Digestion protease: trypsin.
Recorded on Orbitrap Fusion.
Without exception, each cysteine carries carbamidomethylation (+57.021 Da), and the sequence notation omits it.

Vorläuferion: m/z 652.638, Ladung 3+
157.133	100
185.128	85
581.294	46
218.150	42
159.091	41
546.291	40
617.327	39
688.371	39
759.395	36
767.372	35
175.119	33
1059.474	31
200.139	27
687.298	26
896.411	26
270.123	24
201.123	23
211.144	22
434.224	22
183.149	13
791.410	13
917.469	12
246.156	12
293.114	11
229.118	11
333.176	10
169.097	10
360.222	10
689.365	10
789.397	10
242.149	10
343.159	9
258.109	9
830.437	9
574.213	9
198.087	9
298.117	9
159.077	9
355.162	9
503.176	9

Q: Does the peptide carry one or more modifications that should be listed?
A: No, there is none to report.

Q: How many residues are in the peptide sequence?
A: 17 residues.

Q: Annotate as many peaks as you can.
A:
157.13 a2
185.13 b2
581.29 y5
218.15 y2
159.09 immonium W
767.37 y6
1059.47 y8
200.14 y2-H2O
687.30 b7
896.41 y7
201.12 y2-NH3
211.14 PL internal
434.22 y4
183.15 PL-CO internal
293.11 YE internal
229.12 LD internal
333.18 y3
169.10 AP internal

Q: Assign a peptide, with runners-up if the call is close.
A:
1. ALDDSNAPLYEWFTDAK (near certain)
Likely co-fragmented peptide: ALGDVTVLAAGASAAAAGEAAAK, charge 3, m/z 652.68; its peaks: b3 242.15, y4 360.22, y6 546.29, y7 617.33, y9 759.40, y10 830.44, y11 917.47